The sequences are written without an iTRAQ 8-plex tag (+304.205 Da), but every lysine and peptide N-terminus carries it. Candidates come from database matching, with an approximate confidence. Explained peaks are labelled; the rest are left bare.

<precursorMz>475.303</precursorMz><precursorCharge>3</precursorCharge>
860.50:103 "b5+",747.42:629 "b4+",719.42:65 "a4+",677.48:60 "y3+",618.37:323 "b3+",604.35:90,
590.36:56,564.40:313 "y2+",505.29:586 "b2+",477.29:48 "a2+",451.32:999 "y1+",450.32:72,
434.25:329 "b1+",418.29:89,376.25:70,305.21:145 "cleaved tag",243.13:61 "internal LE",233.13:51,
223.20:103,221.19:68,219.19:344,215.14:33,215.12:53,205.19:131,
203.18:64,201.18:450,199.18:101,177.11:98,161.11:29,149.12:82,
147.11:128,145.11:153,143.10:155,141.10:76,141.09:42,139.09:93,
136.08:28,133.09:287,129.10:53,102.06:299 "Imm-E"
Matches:
1) EALELLK - uncertain, 50%
2) EALELIK - uncertain, 50%
Leucine and isoleucine cannot be told apart here.
Precursor neutral mass: 1422.887 Da

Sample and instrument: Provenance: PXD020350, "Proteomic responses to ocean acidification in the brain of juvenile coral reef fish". The origin of the sample is Acanthochromis polyacanthus. Sample details: material: whole brain; time: juvenile, 5 weeks old; extract: protein, tryptic peptides, SCX fractionated; mixed channels: control and elevated CO2 (short-term, long-term, inter-generational) for sensitive and tolerant parental phenotypes. Proteins were digested with trypsin. Instrument for these spectra: Q Exactive HF.